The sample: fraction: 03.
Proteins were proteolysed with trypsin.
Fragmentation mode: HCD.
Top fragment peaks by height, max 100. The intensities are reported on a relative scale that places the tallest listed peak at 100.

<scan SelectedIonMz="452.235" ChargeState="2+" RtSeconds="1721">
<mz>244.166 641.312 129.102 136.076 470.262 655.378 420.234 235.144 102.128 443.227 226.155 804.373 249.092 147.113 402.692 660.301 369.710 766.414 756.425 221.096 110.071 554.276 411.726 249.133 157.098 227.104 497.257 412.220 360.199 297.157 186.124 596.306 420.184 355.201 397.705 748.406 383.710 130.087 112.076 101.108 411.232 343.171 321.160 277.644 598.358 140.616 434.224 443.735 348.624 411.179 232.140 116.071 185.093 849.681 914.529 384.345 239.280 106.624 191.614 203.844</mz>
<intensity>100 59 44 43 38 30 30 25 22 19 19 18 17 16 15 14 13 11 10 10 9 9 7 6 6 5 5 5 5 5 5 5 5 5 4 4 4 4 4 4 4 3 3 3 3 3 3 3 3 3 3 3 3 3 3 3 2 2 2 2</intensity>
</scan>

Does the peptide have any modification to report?
Yes, it carries oxidation on M1.

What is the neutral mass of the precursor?
The calculation (m/z − 1.00728) × 2 returns 902.455 Da.

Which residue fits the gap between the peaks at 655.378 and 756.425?
Between the peaks lies a gap of 101.047, matching threonine (T), for which the residue mass is 101.048.

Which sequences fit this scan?
M(+15.99)TGKPEPK [confident, 99%]

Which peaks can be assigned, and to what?
147.113 y1 +K | 244.166 y2 +P | 470.262 y4 +PE | 598.358 y5 +K | 655.378 y6 +G | 756.425 y7 +T | 249.092 b2 +M(+15.99)T | 660.301 b6 | 129.102 y1-H2O | 130.087 y1-NH3 | 226.155 y2-H2O | 355.201 y3-H2O | 369.710 y7-H2O^2 | 185.093 b2-CH4SO | 596.306 b6-CH4SO | 221.096 a2 | 420.234 precursor-CH4SO^2 | 443.227 precursor-H2O^2 | 412.220 GKPE internal | 101.108 imm. K

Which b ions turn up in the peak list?
b2 and b6.